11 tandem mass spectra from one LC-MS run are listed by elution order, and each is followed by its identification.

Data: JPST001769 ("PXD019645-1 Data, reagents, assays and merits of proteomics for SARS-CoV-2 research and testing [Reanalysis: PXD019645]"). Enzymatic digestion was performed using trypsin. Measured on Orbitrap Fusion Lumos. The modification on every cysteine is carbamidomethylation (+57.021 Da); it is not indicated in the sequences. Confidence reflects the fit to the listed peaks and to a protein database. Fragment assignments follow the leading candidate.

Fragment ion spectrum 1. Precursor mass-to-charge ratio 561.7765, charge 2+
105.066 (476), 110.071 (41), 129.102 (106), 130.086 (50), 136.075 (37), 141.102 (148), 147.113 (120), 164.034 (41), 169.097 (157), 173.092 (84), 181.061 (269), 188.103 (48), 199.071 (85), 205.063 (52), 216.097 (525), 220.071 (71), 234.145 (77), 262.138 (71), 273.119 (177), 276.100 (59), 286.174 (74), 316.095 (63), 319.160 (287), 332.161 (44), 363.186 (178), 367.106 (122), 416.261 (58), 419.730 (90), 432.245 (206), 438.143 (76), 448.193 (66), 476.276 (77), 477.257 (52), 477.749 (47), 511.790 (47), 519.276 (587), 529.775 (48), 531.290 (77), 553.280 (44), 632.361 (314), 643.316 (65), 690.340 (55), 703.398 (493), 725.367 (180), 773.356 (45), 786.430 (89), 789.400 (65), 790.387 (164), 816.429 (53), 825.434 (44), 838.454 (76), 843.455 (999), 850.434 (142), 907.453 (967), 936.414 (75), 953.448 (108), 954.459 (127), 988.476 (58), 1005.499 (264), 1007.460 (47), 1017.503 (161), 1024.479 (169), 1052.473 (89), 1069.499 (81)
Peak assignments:
m/z 129.102: y1-H2O
m/z 130.086: y1-NH3
m/z 147.113: y1
m/z 188.103: a2
m/z 199.071: b2-NH3
m/z 205.063: internal GM[Oxidation]
m/z 216.097: b2
m/z 262.138: y2
m/z 273.119: b3
m/z 276.100: internal GM[Oxidation]A
m/z 319.160: y3
m/z 332.161: internal M[Oxidation]AL
m/z 432.245: y4
m/z 519.276: y5
m/z 529.775: prec-CH4SO 2+
m/z 632.361: y6
m/z 703.398: y7
m/z 786.430: y8-CH4SO
m/z 843.455: y9-CH4SO
m/z 850.434: y8
m/z 907.453: y9
m/z 1017.503: y10-H2O
Candidate peptides:
#1 SQGM[Oxidation]ALSLGDK (99%)
Calculated monoisotopic mass: 1121.5387 Da
Error: -0.2 ppm
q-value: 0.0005

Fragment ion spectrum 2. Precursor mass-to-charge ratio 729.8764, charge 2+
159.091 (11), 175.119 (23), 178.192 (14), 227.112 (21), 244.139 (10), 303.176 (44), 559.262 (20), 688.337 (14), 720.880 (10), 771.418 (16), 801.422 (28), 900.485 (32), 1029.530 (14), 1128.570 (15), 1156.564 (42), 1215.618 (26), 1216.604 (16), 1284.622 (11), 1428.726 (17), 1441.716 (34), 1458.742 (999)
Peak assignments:
m/z 159.091: imm W
m/z 175.119: y1
m/z 227.112: b2-NH3
m/z 244.139: b2
m/z 303.176: y2
m/z 559.262: b4
m/z 688.337: y5
m/z 720.880: prec-H2O 2+
m/z 771.418: b6
m/z 801.422: y6
m/z 900.485: y7
m/z 1029.530: y8
m/z 1156.564: b9
m/z 1215.618: y9
m/z 1284.622: b10
m/z 1458.742: prec
Candidate peptides:
#1 SRWEVLQQEQR (99%)
Calculated monoisotopic mass: 1457.7375 Da
Error: +0.5 ppm
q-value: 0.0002

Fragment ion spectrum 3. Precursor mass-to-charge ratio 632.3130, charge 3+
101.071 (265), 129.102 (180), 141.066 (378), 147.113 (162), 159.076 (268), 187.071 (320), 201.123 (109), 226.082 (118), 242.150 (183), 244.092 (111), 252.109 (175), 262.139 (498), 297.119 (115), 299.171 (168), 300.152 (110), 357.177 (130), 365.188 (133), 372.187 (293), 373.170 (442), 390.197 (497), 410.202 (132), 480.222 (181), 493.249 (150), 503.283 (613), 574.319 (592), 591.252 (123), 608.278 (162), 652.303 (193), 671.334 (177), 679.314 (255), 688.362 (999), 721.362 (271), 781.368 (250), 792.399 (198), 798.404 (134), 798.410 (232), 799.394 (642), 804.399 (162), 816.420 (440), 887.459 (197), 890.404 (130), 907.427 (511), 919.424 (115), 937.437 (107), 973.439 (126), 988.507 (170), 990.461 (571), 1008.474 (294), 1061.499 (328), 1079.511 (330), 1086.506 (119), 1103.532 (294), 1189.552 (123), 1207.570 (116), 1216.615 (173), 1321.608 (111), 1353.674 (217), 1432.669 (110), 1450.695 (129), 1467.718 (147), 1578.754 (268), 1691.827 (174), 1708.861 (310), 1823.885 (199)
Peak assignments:
m/z 101.071: imm Q
m/z 129.102: y1-H2O
m/z 147.113: y1
m/z 159.076: a2
m/z 187.071: b2
m/z 242.150: internal LQ
m/z 244.092: internal QD
m/z 252.109: internal NH
m/z 262.139: y2
m/z 299.171: internal NAL
m/z 300.152: b3
m/z 357.177: internal DLQ
m/z 372.187: y3-H2O
m/z 373.170: y3-NH3
m/z 390.197: y3
m/z 410.202: b4-H2O
m/z 480.222: internal NHLD
m/z 493.249: internal LQNH
m/z 503.283: y4
m/z 574.319: y5
m/z 652.303: b12-H2O 2+
m/z 671.334: y6-NH3
m/z 679.314: b6
m/z 688.362: y6
m/z 792.399: b7
m/z 798.410: y7-H2O
m/z 799.394: y7-NH3
m/z 816.420: y7
m/z 887.459: y8
m/z 890.404: b8-NH3
m/z 907.427: b8
m/z 988.507: y9
m/z 990.461: b9-H2O
m/z 1008.474: b9
m/z 1061.499: b10-H2O
m/z 1079.511: b10
m/z 1086.506: y10-NH3
m/z 1103.532: y10
m/z 1189.552: b11-H2O
m/z 1207.570: b11
m/z 1216.615: y11
m/z 1321.608: b12
m/z 1353.674: y12
m/z 1450.695: y13-NH3
m/z 1467.718: y13
m/z 1578.754: y14-NH3
m/z 1691.827: y15-NH3
m/z 1708.861: y15
m/z 1823.885: y16
Candidate peptides:
#1 ADLQNHLDTAQNALQDK (99%)
Calculated monoisotopic mass: 1893.9181 Da
Error: -0.5 ppm
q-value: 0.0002

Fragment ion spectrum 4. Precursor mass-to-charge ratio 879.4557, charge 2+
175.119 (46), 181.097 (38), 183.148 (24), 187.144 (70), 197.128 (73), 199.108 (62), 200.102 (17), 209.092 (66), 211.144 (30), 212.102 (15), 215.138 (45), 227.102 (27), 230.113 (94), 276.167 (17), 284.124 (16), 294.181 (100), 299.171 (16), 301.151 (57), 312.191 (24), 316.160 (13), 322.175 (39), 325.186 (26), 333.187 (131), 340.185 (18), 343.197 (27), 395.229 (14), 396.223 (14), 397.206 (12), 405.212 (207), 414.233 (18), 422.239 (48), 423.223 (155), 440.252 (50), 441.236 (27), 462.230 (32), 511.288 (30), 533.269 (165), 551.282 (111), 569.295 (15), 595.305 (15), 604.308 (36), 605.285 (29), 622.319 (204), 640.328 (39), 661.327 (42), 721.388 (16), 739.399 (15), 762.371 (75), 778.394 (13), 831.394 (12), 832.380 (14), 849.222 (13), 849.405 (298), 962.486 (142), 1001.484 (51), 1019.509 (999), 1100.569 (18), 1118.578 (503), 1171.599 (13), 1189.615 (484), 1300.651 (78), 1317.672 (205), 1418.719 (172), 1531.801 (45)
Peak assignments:
m/z 175.119: y1
m/z 183.148: internal PL-CO
m/z 187.144: internal LT-CO
m/z 197.128: internal LT-H2O
m/z 199.108: a2
m/z 200.102: internal QA
m/z 209.092: b2-H2O
m/z 211.144: internal PL
m/z 212.102: internal TQ-H2O
m/z 215.138: internal LT
m/z 227.102: b2
m/z 230.113: internal TQ
m/z 276.167: y2
m/z 299.171: internal QAV
m/z 301.151: internal TQA
m/z 312.191: a3
m/z 316.160: y3-NH3
m/z 322.175: b3-H2O
m/z 325.186: internal LTQ-H2O
m/z 333.187: y3
m/z 340.185: b3
m/z 343.197: internal LTQ
m/z 414.233: internal LTQA
m/z 423.223: b4-H2O
m/z 440.252: internal PLTQ
m/z 441.236: b4
m/z 462.230: y4
m/z 511.288: internal PLTQA
m/z 533.269: y5
m/z 551.282: b5-H2O
m/z 569.295: b5
m/z 595.305: y12 2+
m/z 622.319: b6-H2O
m/z 640.328: b6
m/z 661.327: y6
m/z 721.388: b7-H2O
m/z 739.399: b7
m/z 762.371: y7
m/z 831.394: y8-H2O
m/z 832.380: y8-NH3
m/z 849.405: y8
m/z 962.486: y9
m/z 1019.509: y10
m/z 1100.569: y11-H2O
m/z 1118.578: y11
m/z 1171.599: y12-H2O
m/z 1189.615: y12
m/z 1300.651: y13-NH3
m/z 1317.672: y13
m/z 1418.719: y14
m/z 1531.801: y15
Candidate peptides:
#1 EPLTQAVGLSTQAEGTR (99%)
Calculated monoisotopic mass: 1756.8955 Da
Error: +0.7 ppm
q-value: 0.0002

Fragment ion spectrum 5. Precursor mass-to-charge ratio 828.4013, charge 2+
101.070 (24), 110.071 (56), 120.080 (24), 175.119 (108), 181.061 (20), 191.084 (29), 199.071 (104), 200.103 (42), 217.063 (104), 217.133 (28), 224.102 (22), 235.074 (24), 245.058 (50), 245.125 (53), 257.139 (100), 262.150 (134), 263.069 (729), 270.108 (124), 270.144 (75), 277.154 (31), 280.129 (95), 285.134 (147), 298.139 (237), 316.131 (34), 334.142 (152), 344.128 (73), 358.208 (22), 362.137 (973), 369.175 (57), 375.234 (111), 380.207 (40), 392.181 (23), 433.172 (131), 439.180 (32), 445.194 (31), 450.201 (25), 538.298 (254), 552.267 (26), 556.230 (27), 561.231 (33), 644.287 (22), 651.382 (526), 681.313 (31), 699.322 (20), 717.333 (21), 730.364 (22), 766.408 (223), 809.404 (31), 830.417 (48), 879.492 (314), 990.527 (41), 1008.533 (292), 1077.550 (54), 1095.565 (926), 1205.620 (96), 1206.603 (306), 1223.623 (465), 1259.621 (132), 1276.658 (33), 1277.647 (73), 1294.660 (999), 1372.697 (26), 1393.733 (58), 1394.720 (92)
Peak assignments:
m/z 101.070: imm Q
m/z 175.119: y1
m/z 199.071: b2-CH4SO
m/z 200.103: internal AQ
m/z 235.074: a2
m/z 245.058: b2-H2O
m/z 245.125: y2-NH3
m/z 262.150: y2
m/z 263.069: b2
m/z 277.154: internal IY
m/z 298.139: b3-CH4SO
m/z 334.142: a3
m/z 344.128: b3-H2O
m/z 358.208: y3-NH3
m/z 362.137: b3
m/z 369.175: b4-CH4SO
m/z 375.234: y3
m/z 392.181: internal DIY
m/z 433.172: b4
m/z 445.194: internal SELD
m/z 538.298: y4
m/z 561.231: b5
m/z 651.382: y5
m/z 766.408: y6
m/z 879.492: y7
m/z 990.527: y8-H2O
m/z 1008.533: y8
m/z 1077.550: y9-H2O
m/z 1095.565: y9
m/z 1205.620: y10-H2O
m/z 1206.603: y10-NH3
m/z 1223.623: y10
m/z 1276.658: y11-H2O
m/z 1294.660: y11
m/z 1393.733: y12
Candidate peptides:
#1 M[Oxidation]DVAQSELDIYLSR (99%)
Calculated monoisotopic mass: 1654.7872 Da
Error: +0.5 ppm
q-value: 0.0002
Another precursor seems to contribute: HFIGDFLPPDELEK, 2+, precursor 828.92. Ions: b2 285.134, b6 717.333, y6 730.364, b7 830.417, y12 1372.697

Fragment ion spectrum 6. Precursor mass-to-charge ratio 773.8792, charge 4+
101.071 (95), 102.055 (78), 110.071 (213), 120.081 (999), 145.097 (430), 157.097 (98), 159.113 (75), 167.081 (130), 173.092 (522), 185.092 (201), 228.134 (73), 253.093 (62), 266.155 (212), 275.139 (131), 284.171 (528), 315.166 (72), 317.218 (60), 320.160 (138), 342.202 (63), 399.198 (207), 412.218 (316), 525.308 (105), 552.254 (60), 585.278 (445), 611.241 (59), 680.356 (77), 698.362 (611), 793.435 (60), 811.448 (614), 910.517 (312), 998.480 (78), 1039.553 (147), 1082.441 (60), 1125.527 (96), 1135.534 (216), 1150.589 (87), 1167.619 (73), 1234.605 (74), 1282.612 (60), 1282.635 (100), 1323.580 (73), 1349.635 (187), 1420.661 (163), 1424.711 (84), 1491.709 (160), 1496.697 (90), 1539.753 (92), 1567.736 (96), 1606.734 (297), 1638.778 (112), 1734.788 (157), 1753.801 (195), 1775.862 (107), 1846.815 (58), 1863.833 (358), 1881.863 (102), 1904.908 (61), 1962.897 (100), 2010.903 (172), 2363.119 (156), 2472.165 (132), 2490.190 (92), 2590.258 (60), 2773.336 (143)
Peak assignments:
m/z 101.071: imm Q
m/z 102.055: imm E
m/z 110.071: imm H
m/z 120.081: imm F
m/z 145.097: a2
m/z 157.097: internal PS-CO
m/z 167.081: internal PS-H2O
m/z 173.092: b2
m/z 185.092: internal PS
m/z 228.134: internal VQ
m/z 253.093: internal DH
m/z 284.171: y2
m/z 315.166: internal SVQ
m/z 320.160: b3
m/z 342.202: internal EVI
m/z 399.198: y3
m/z 412.218: internal PSVQ
m/z 552.254: internal LWDH
m/z 585.278: y4
m/z 680.356: y5-H2O
m/z 698.362: y5
m/z 793.435: y6-H2O
m/z 811.448: y6
m/z 910.517: y7
m/z 1039.553: y8
m/z 1150.589: y9-NH3
m/z 1167.619: y9
m/z 1282.635: y10
m/z 1424.711: y12
m/z 1539.753: y13
m/z 1775.862: y15
m/z 1904.908: y16
m/z 2472.165: y21-H2O
m/z 2490.190: y21
m/z 2773.336: y24
Candidate peptides:
#1 TAFPSVQINTEEHVDAADQEVILWDHK (99%)
Calculated monoisotopic mass: 3091.4887 Da
Error: -0.3 ppm
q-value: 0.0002

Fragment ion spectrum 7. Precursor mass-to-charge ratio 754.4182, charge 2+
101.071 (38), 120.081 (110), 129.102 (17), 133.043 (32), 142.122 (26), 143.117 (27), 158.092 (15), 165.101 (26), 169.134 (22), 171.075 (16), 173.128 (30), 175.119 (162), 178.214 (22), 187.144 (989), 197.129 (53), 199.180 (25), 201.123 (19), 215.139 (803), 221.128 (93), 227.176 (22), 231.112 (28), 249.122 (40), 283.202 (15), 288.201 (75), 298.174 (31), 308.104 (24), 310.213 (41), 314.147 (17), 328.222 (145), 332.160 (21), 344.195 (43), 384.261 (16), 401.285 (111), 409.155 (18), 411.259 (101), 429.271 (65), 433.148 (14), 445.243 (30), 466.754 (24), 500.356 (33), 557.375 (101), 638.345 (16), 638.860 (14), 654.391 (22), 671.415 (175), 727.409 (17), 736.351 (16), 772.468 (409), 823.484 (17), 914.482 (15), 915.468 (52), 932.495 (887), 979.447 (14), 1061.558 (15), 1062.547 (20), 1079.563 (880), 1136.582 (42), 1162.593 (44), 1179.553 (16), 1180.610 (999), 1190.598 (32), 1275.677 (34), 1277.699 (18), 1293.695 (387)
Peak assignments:
m/z 120.081: imm F
m/z 133.043: imm C(cam)
m/z 158.092: y1-NH3
m/z 175.119: y1
m/z 187.144: a2
m/z 197.129: b2-H2O
m/z 199.180: internal LL-CO
m/z 215.139: b2
m/z 221.128: internal TF-CO
m/z 227.176: internal LL
m/z 231.112: internal TF-H2O
m/z 249.122: internal TF
m/z 288.201: y2
m/z 308.104: internal FC
m/z 310.213: b3-H2O
m/z 328.222: b3
m/z 384.261: y3-NH3
m/z 401.285: y3
m/z 409.155: internal TFC
m/z 411.259: b4-H2O
m/z 429.271: b4
m/z 433.148: internal CTNG
m/z 466.754: y8 2+
m/z 500.356: y4
m/z 557.375: y5
m/z 638.345: y11-H2O 2+
m/z 654.391: y6-NH3
m/z 671.415: y6
m/z 772.468: y7
m/z 914.482: y8-H2O
m/z 915.468: y8-NH3
m/z 932.495: y8
m/z 1061.558: y9-H2O
m/z 1062.547: y9-NH3
m/z 1079.563: y9
m/z 1162.593: y10-H2O
m/z 1180.610: y10
m/z 1275.677: y11-H2O
m/z 1293.695: y11
Candidate peptides:
#1 TLLTFCTNGVLLR (99%)
Calculated monoisotopic mass: 1506.8228 Da
Error: -0.7 ppm
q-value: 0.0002

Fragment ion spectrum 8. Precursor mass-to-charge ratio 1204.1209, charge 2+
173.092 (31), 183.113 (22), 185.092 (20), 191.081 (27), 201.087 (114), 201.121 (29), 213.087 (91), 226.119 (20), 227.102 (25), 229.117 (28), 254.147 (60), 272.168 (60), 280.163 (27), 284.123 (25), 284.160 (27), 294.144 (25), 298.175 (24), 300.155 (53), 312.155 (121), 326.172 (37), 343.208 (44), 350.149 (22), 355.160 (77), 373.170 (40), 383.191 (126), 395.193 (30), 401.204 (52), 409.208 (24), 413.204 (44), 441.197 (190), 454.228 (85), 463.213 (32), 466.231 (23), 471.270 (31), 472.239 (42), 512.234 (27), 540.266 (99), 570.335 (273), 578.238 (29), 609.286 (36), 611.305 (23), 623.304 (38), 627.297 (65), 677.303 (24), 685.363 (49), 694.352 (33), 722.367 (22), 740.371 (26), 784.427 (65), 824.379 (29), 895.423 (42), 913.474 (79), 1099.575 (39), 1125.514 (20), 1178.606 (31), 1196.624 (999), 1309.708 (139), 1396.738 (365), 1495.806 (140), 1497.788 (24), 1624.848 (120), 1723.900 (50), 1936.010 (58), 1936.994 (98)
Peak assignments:
m/z 173.092: a2
m/z 185.092: internal PS
m/z 201.087: b2
m/z 213.087: internal PD
m/z 229.117: internal EV
m/z 272.168: y2
m/z 280.163: internal SLP-H2O
m/z 284.123: internal APD
m/z 284.160: internal PSV
m/z 298.175: internal SLP
m/z 300.155: b3
m/z 312.155: internal PDV
m/z 343.208: y3
m/z 383.191: b4-H2O
m/z 401.204: b4
m/z 413.204: internal PSVE
m/z 441.197: internal PDVE
m/z 454.228: b5-H2O
m/z 471.270: y4
m/z 472.239: b5
m/z 540.266: internal PDVEV
m/z 570.335: y5
m/z 627.297: internal PDVEVS
m/z 685.363: y6
m/z 784.427: y7
m/z 913.474: y8
m/z 1099.575: y10
m/z 1178.606: y11-H2O
m/z 1196.624: y11
m/z 1309.708: y12
m/z 1396.738: y13
m/z 1495.806: y14
m/z 1624.848: y15
m/z 1723.900: y16
m/z 1936.010: y18
m/z 1936.994: b19
Candidate peptides:
#1 AEVTAPDVEVSLPSVEVDVQAPR (99%)
Calculated monoisotopic mass: 2406.2278 Da
Error: -0.2 ppm
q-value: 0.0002

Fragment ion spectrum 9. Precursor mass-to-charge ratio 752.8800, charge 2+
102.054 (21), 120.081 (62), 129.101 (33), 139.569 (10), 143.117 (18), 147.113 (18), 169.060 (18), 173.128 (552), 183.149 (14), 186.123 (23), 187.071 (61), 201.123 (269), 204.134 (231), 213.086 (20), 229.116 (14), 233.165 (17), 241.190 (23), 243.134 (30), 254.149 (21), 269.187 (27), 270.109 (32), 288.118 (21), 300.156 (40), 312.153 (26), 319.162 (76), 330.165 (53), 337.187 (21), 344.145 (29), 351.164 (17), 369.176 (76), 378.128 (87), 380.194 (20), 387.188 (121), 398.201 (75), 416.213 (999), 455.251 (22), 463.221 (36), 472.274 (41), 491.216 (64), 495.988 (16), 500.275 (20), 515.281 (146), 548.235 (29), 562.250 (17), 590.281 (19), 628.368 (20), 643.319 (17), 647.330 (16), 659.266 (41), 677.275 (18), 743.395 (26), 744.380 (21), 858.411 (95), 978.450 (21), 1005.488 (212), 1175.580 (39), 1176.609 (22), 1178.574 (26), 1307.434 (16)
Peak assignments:
m/z 102.054: imm E
m/z 120.081: imm F
m/z 129.101: y1-H2O
m/z 147.113: y1
m/z 169.060: internal EG-H2O
m/z 173.128: a2
m/z 186.123: y2-H2O
m/z 187.071: internal EG
m/z 201.123: b2
m/z 204.134: y2
m/z 213.086: internal PD
m/z 229.116: internal DI
m/z 243.134: internal LE
m/z 270.109: internal PDG
m/z 300.156: internal LEG
m/z 312.153: b3-H2O
m/z 319.162: y3
m/z 330.165: b3
m/z 344.145: internal DDI
m/z 369.176: b4-H2O
m/z 378.128: internal FDD
m/z 387.188: b4
m/z 398.201: y4-H2O
m/z 416.213: y4
m/z 472.274: a5
m/z 491.216: internal IFDD
m/z 500.275: b5
m/z 515.281: y5
m/z 628.368: y6
m/z 647.330: b6
m/z 743.395: y7
m/z 858.411: y8
m/z 1005.488: y9
m/z 1175.580: y11
Candidate peptides:
#1 SLEGIFDDIVPDGK (99%)
Calculated monoisotopic mass: 1503.7457 Da
Error: -0.2 ppm
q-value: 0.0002

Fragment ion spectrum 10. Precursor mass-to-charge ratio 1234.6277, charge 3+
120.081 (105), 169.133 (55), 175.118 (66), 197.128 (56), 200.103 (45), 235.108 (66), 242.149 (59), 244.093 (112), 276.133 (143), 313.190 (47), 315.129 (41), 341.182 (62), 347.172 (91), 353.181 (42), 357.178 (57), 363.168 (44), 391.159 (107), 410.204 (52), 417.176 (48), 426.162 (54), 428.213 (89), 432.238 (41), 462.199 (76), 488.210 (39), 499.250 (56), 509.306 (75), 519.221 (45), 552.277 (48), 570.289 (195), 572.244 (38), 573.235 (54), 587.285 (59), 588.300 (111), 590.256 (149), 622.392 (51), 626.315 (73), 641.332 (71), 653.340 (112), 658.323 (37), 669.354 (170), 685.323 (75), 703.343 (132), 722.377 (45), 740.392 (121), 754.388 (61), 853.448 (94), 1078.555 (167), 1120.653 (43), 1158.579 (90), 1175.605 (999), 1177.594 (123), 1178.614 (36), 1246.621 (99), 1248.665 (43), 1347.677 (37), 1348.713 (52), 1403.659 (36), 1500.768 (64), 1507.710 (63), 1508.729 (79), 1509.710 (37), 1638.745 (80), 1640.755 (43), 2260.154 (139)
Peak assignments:
m/z 120.081: imm F
m/z 169.133: internal PV-CO
m/z 175.118: y1
m/z 197.128: internal PV
m/z 200.103: internal QA
m/z 242.149: internal LQ
m/z 244.093: b3
m/z 276.133: internal FQ
m/z 341.182: internal PVGS
m/z 347.172: internal FQA
m/z 363.168: a4
m/z 391.159: b4
m/z 428.213: internal PVGSS
m/z 432.238: y3
m/z 462.199: internal ADFQ
m/z 499.250: internal PVGSSA
m/z 509.306: internal PLGLQ
m/z 519.221: b5
m/z 552.277: y4-NH3
m/z 572.244: b6-H2O
m/z 573.235: b6-NH3
m/z 588.300: y11 2+
m/z 590.256: b6
m/z 622.392: internal PLGLQL
m/z 626.315: y5
m/z 685.323: b7-H2O
m/z 703.343: b7
m/z 754.388: y6
m/z 853.448: y7
m/z 1078.555: y10
m/z 1158.579: y11-NH3
m/z 1175.605: y11
m/z 1246.621: y12
m/z 1347.677: y13
m/z 1507.710: y14
m/z 1638.745: y15
m/z 2260.154: y21
Candidate peptides:
#1 GADFQALPVGSSAAVAPLGLQLMCTAPPGAVQGHWAR (90%)
Calculated monoisotopic mass: 3700.8606 Da
Error: +0.2 ppm
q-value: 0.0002

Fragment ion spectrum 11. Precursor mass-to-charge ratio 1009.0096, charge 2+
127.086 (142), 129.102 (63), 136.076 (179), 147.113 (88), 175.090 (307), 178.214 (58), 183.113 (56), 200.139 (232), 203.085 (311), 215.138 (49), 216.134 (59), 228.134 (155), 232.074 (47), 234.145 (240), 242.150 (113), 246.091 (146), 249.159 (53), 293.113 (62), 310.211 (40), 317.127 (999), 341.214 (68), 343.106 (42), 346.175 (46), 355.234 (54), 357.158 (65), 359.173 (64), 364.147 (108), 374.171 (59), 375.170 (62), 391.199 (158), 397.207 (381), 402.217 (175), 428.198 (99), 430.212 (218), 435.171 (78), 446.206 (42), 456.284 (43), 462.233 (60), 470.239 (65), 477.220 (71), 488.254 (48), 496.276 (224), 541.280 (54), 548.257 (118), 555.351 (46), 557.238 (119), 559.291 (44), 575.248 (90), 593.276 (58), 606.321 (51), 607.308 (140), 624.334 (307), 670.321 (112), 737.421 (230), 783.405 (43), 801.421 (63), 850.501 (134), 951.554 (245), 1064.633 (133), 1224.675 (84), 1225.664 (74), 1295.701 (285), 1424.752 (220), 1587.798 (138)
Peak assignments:
m/z 129.102: y1-H2O
m/z 136.076: imm Y
m/z 147.113: y1
m/z 175.090: a2
m/z 200.139: internal NL-CO
m/z 203.085: b2
m/z 215.138: internal LT
m/z 216.134: y2-H2O
m/z 228.134: internal NL
m/z 232.074: internal AC
m/z 234.145: y2
m/z 242.150: internal LQ
m/z 246.091: internal MN
m/z 293.113: internal YE
m/z 317.127: b3
m/z 355.234: internal LLQ
m/z 357.158: internal CLT-H2O
m/z 359.173: internal MNL
m/z 364.147: internal YEA
m/z 375.170: internal CLT
m/z 391.199: internal NLY
m/z 397.207: y3
m/z 402.217: a4
m/z 430.212: b4
m/z 446.206: internal ACLT
m/z 456.284: internal TLLQ
m/z 488.254: internal CLTL
m/z 496.276: y4
m/z 593.276: b5
m/z 606.321: y5-H2O
m/z 607.308: y5-NH3
m/z 624.334: y5
m/z 737.421: y6
m/z 850.501: y7
m/z 951.554: y8
m/z 1064.633: y9
m/z 1224.675: y10
m/z 1295.701: y11
m/z 1424.752: y12
m/z 1587.798: y13
Candidate peptides:
#1 AMNLYEACLTLLQVYSK (99%)
Calculated monoisotopic mass: 2016.0060 Da
Error: -0.7 ppm
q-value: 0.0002